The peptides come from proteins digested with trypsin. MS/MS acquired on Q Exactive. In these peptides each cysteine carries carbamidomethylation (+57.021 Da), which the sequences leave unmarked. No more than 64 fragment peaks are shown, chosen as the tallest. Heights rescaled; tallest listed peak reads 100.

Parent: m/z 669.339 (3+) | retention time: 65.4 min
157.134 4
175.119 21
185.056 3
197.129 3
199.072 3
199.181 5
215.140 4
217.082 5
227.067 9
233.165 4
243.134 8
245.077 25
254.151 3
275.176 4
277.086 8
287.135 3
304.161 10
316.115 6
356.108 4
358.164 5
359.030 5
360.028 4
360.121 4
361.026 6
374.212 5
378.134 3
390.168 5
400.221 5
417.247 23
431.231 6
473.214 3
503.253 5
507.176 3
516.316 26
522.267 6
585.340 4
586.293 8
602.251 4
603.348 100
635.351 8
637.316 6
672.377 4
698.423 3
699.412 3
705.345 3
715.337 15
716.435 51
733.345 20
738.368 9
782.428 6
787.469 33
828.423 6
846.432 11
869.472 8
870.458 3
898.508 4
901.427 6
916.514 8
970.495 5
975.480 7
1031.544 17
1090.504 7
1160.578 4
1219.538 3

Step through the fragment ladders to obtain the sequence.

The precursor's neutral mass is 2004.995 Da, given m/z 669.339 and charge 3+.

y-ion ladder, read starting at the C-terminus, from H2O plus a proton (19.018):
y1 175.119: +156.101 = R
y2 304.161: +129.042 = E
y3 417.247: +113.086 = L/I
y4 516.316: +99.069 = V
y5 603.348: +87.032 = S
y6 716.435: +113.087 = L/I
y7 787.469: +71.034 = A
y8 916.514: +129.045 = E
y9 1031.544: +115.030 = D
y10 1160.578: +129.034 = E
Final y -> MH+: 845.42 = an unread stretch

b series (read from the N-terminus; start 1.007, a proton):
b(n) 374.212: +373.205 = an unread stretch
b(n) 503.253: +129.041 = E
b(n) 733.345: +230.092 = maybe E + T, or M + V; order not shown
b(n) 846.432: +113.087 = L/I
b(n) 975.480: +129.048 = E
b(n) 1090.504: +115.024 = D
b(n) 1219.538: +129.034 = E

That gives [373.205 Da]E[230.092 Da]LEDEALSVLER; these steps do not settle the rest. I and L are not distinguished.

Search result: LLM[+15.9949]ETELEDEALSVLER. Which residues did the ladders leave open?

LLM[+15.9949] weighs 373.204, for the gap of 373.205.
TE weighs 230.090, for the gap of 230.092.
Its calculated mass is 2004.993 Da, and the precursor gives 2004.995.

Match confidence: 99%
Assigned peaks:
- 603.348: y5
- 716.435: y6
- 787.469: y7
- 516.316: y4
- 245.077: int ED
- 417.247: y3
- 175.119: y1
- 733.345: b6
- 1031.544: y9
- 715.337: b6-H2O
- 846.432: b7
- 304.161: y2
- 227.067: int ED-H2O
- 277.086: int M[+15.9949]E
- 916.514: y8
- 586.293: b5-H2O
- 243.134: int EL
- 1090.504: b9
- 975.480: b8
- 782.428: b7-CH4SO
- 828.423: b7-H2O
- 316.115: int DEA
- 503.253: b4
- 390.168: int LM[+15.9949]E
- 199.181: a2
- 400.221: y3-NH3
- 374.212: b3
- 358.164: int LED
- 217.082: int ED-CO
- 360.121: int M[+15.9949]ET-H2O
- 1160.578: y10
- 215.140: int EL-CO
- 898.508: y8-H2O
- 585.340: y5-H2O
- 507.176: int M[+15.9949]ETE
- 287.135: y2-NH3
- 698.423: y6-H2O
- 378.134: int M[+15.9949]ET
- 699.412: y6-NH3
- 1219.538: b10